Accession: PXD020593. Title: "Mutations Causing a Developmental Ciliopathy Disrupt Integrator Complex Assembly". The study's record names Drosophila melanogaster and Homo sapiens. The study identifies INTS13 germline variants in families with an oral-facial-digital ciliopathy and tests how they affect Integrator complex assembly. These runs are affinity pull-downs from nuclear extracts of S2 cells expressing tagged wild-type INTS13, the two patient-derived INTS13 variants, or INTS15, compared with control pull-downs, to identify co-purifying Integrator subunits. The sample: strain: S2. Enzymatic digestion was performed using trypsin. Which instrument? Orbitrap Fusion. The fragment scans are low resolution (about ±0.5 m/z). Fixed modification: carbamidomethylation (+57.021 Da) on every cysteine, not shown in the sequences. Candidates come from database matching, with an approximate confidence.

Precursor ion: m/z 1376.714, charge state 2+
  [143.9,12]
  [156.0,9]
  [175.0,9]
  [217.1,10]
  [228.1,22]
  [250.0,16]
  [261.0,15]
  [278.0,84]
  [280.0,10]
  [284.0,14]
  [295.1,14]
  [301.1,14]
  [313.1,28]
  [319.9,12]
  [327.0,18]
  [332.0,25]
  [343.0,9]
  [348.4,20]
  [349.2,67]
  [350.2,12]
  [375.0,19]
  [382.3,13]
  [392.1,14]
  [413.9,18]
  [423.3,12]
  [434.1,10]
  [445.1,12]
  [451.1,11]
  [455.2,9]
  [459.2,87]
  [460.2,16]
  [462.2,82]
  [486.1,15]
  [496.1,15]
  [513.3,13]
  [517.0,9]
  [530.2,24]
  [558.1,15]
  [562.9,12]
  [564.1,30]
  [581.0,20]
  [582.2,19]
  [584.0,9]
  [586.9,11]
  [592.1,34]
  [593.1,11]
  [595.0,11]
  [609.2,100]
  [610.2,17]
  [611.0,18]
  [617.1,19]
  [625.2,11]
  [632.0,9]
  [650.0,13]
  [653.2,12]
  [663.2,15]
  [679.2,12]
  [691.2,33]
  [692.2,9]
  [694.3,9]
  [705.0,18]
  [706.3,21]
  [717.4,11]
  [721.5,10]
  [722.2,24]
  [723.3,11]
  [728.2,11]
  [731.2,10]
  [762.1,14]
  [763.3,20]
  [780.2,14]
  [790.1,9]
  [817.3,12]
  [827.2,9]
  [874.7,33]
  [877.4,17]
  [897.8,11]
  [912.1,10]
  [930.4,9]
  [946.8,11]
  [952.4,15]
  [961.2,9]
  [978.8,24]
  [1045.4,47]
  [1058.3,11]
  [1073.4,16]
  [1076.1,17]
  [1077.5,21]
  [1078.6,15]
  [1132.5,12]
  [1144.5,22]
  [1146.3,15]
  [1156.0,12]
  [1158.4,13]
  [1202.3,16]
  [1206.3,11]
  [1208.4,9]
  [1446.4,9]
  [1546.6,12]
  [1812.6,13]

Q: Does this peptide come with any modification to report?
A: No reportable modification.

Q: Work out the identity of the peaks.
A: 609.2 b(5), 459.2 y(4), 278.0 b(2), 462.2 b(4), 349.2 b(3), 1045.4 y(10), 592.1 b(5)-NH3, 691.2 y(6), 332.0 b(3)-NH3, 722.2 b(6), 1077.5 b(10)-NH3, 877.4 y(8) or b(8)-NH3, 610.2 b(5) 13C, 460.2 y(4) 13C, 250.0 a(2), 1078.6 b(10)-NH3 13C, 261.0 b(2)-NH3, 350.2 b(3) 13C, 445.1 b(4)-NH3, 1132.5 y(11), 723.3 b(6) 13C, 593.1 b(5)-NH3 13C, 434.1 a(4), 930.4 y(9)-H2O or y(18)(2+), 694.3 a(6), 692.2 y(6) 13C

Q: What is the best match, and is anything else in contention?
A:
1. NYALFIGDTVLVGEQSPASVMTPSKK: 99%

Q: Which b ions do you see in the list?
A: b2, b3, b4, b5 and b6.

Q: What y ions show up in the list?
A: y4, y6, y10 and y11.

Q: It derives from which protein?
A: FACT complex subunit spt16 (dre4, Q8IRG6, Drosophila melanogaster), residues 399 to 424.